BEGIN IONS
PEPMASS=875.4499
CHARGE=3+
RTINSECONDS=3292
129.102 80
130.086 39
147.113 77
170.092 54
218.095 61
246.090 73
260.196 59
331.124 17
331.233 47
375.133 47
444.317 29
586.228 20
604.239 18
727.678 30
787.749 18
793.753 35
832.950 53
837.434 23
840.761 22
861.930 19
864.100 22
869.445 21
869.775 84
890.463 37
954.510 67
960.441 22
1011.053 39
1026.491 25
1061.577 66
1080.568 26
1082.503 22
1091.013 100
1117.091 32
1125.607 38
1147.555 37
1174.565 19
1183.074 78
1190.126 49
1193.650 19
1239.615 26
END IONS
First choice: NMEQTIKDLQHRLDEAEQ(deam)IALK
Confidence in the match: 0.98
Other possibilities: none
Mods: deamidation on Q18 | Calculated monoisotopic mass: 2623.3276 Da | Precursor mass error: +0.1 ppm | Explained intensity: 87% | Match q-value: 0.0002
Interpreted peaks: 1091.013 [b18(2+)]; 869.775 [p-NH3(3+)]; 129.102 [y1-H2O]; 1183.074 [b20(2+)]; 147.113 [y1]; 246.090 [b2]; 954.510 [y16(2+)]; 1061.577 [y18(2+)]; 218.095 [a2]; 260.196 [y2]; 832.950 [y14(2+)]; 1190.126 [y20(2+)]; 331.233 [y3]; 375.133 [b3]; 1011.053 [y17(2+)]; 130.086 [y1-NH3]; 1125.607 [y19(2+)]; 1147.555 [b19(2+)]; 890.463 [y15(2+)]; 793.753 [y20(3+)]; 1117.091 [y19-NH3(2+)]; 444.317 [y4]; 1239.615 [b21(2+)]; 1026.491 [b17(2+)]; 837.434 [y21(3+)]; 1082.503 [b18-NH3(2+)]; 960.441 [b8]; 869.445 [p-H2O(3+)]; 586.228 [b5-H2O]; 861.930 [b14(2+)]; 1174.565 [b20-NH3(2+)]; 604.239 [b5]

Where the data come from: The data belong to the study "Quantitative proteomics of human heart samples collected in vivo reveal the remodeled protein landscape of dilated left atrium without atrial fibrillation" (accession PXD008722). Sample source (organism): Homo sapiens. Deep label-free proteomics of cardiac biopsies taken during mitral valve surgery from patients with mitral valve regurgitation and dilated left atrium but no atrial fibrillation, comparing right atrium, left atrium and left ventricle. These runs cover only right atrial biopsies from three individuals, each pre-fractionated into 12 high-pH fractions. The sample: material: right atrium biopsy; clinical group: mitral valve regurgitation; fraction: 8. Protein cleavage by trypsin. Mass spectrometer: Q Exactive. Fragmentation method: HCD.